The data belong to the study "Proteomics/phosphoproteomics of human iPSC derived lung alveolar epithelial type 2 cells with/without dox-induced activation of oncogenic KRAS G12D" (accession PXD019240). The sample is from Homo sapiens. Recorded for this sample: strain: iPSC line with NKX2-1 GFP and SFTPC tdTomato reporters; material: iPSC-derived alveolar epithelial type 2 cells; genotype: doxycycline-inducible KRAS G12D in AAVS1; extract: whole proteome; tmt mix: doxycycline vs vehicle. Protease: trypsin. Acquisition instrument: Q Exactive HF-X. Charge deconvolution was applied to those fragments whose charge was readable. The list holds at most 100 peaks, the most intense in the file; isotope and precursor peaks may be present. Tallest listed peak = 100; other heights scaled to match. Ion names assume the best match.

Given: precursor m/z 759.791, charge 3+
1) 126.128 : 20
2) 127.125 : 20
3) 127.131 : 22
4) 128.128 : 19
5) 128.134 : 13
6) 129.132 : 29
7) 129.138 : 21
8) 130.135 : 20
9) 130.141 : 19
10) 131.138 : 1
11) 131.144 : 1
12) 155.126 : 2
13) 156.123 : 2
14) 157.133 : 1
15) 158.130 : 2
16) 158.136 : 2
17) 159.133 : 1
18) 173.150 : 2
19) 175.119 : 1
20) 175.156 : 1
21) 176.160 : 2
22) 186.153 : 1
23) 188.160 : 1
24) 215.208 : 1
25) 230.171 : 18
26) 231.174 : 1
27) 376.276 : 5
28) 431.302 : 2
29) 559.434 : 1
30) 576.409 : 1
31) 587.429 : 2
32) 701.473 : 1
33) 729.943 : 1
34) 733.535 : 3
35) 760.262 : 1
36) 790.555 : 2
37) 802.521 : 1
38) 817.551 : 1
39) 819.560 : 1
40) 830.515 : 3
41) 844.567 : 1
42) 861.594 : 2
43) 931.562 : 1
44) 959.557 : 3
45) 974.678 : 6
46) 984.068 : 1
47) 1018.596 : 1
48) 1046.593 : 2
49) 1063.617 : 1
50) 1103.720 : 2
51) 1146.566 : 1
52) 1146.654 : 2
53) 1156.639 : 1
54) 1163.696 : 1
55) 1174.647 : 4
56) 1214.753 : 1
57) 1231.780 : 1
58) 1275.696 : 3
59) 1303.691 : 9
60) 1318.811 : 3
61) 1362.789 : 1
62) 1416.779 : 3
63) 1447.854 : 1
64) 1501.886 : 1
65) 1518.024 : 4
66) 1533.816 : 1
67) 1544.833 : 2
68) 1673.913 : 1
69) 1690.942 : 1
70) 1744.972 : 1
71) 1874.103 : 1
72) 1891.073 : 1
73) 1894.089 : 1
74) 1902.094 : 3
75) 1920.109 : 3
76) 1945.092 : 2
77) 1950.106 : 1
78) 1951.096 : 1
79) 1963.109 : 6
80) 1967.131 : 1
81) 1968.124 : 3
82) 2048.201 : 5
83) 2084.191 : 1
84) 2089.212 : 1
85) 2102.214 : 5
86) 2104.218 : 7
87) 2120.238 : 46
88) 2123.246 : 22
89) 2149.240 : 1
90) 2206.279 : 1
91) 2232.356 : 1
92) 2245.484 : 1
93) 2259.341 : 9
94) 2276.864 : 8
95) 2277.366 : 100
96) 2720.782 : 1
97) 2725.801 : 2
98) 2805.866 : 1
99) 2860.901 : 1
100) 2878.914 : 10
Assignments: reporter ion 126.128, reporter ion 127.125, reporter ion 127.131, reporter ion 128.128, reporter ion 128.134, reporter ion 129.132, reporter ion 129.138, reporter ion 130.135, reporter ion 130.141, reporter ion 131.138, reporter ion 131.144, cleaved tag 230.171, cleaved tag 13C 231.174, y1 376.276, y3^2 431.302, a1 559.434, b1 587.429, b2 701.473, y2 733.535, a3 802.521, b3 830.515, y3-NH3 844.567, y3 861.594, a4 931.562, b4 959.557, y4 974.678, a5 1018.596, b5 1046.593, y5 1103.720, a6 1146.654, b6-H2O 1156.639, b6 1174.647, y6-NH3 1214.753, y6 1231.780, a7 1275.696, b7 1303.691, y7 1318.811, b8 1416.779, y8 1447.854, b9 1544.833, y10-NH3 1673.913, y10 1690.942, a10 1874.103, b10 1902.094, parent 2277.366
Proposed peptides:
* [TMT6plex]-K[TMT6plex]NEESQEIQK[TMT6plex]K[TMT6plex] - confident
PTMs: a TMT 6/10/11-plex tag on the N-terminus, a TMT 6/10/11-plex tag on K1, a TMT 6/10/11-plex tag on K10 and a TMT 6/10/11-plex tag on K11 | Chemical formula: C88[13C]16H177N21[15N]4O30 | Theoretical neutral mass: 2276.3511 Da | Intensity explained: 69% | Cleavages seen: 10 of 10 | Protein match: Rho-associated protein kinase 2 (ROCK2, O75116) | Protein positions: 438-448 | Species: Homo sapiens